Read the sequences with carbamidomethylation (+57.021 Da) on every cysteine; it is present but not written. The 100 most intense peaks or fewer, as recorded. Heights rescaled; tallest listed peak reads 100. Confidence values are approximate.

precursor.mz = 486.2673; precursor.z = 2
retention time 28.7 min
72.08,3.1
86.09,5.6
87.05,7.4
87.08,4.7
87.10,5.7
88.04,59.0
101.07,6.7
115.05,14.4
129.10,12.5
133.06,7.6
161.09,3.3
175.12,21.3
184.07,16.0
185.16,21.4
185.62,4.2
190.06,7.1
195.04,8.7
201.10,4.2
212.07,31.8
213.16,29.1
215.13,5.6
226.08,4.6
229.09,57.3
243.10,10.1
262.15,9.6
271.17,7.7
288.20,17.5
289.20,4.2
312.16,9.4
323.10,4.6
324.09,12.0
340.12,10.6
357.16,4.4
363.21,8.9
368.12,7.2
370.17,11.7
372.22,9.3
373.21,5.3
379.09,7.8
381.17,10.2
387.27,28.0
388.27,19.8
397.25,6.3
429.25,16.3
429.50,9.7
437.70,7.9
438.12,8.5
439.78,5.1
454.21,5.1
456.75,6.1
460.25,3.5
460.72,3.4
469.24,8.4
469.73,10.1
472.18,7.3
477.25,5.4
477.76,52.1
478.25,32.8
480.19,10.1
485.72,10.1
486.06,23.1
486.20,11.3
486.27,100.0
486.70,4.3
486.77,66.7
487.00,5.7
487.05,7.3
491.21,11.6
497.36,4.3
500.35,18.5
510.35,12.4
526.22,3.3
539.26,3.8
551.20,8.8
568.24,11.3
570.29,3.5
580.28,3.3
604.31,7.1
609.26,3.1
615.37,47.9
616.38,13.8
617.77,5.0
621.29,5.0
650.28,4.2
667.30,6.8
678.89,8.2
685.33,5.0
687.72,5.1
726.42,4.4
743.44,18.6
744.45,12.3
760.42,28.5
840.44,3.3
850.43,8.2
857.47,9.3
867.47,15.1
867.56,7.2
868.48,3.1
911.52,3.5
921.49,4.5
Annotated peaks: [(72.08, "V immonium"), (86.09, "L/I immonium"), (87.05, "a(1)+"), (88.04, "D immonium"), (101.07, "Q immonium"), (175.12, "y(1)+"), (201.10, "a(2)+"), (212.07, "b(2)-NH3+"), (229.09, "b(2)+"), (271.17, "y(2)-NH3+"), (288.20, "y(2)+"), (340.12, "b(3)-NH3+"), (372.22, "y(6)++"), (387.27, "y(3)+"), (429.25, "y(7)++"), (472.18, "b(4)+"), (477.25, "precursor-H2O++"), (477.76, "precursor-NH3++"), (500.35, "y(4)+"), (568.24, "b(5)-NH3+"), (615.37, "y(5)+"), (616.38, "y(5)+ iso1"), (667.30, "b(6)-NH3+"), (726.42, "y(6)-NH3+"), (743.44, "y(6)+"), (744.45, "y(6)+ iso1"), (840.44, "y(7)-NH3+"), (857.47, "y(7)+")]
Leading candidate: NNQDLVLR (0.99)
Elemental formula: C40H70N14O14; Error: +0.5 ppm; Bonds covered: 7 of 7; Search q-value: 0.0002

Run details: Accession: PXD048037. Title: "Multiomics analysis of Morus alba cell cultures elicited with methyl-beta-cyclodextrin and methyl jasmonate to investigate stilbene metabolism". Species of origin: Morus alba. Conditions of this sample: material: suspension culture cells; extract: total protein, phenol extraction, tryptic digest. The sample was digested using trypsin. The instrument was 6550 iFunnel Q-TOF LC/MS, and the fragmentation method was CID.